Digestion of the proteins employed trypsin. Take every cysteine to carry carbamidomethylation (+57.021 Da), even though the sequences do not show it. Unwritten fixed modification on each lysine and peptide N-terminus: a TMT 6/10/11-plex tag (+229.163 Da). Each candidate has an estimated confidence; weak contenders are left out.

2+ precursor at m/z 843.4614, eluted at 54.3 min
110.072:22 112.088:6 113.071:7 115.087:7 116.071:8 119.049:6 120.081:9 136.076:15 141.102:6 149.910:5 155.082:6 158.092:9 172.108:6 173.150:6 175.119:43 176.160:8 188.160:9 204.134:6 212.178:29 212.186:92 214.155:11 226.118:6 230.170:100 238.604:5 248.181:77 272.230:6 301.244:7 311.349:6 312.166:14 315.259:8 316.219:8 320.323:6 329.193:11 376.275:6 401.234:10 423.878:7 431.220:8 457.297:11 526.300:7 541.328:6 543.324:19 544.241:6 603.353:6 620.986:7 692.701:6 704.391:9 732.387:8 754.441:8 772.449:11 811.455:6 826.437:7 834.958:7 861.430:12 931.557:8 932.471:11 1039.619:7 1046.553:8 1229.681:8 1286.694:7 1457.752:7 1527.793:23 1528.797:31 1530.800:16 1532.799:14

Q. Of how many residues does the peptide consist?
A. It has 15 residues.

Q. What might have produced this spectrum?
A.
#1 GGGPAYEAILAQPGR	99%

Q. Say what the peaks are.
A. 112.088 immonium R-17, 136.076 immonium Y, 158.092 y(1)-17, 175.119 y(1), 230.170 cleaved tag, 312.166 y(3)-17, 316.219 a(2), 329.193 y(3), 401.234 b(3), 704.391 a(6), 732.387 b(6), 861.430 b(7), 932.471 b(8), 1229.681 b(11)

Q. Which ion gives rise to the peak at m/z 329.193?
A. The signal at m/z 329.193 is annotated y(3): the last 3 residues (PGR), charge 1+.

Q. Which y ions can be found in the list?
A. y1 and y3.

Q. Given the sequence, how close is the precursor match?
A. We calculate m/z 843.4623, so the error is -1.0 ppm.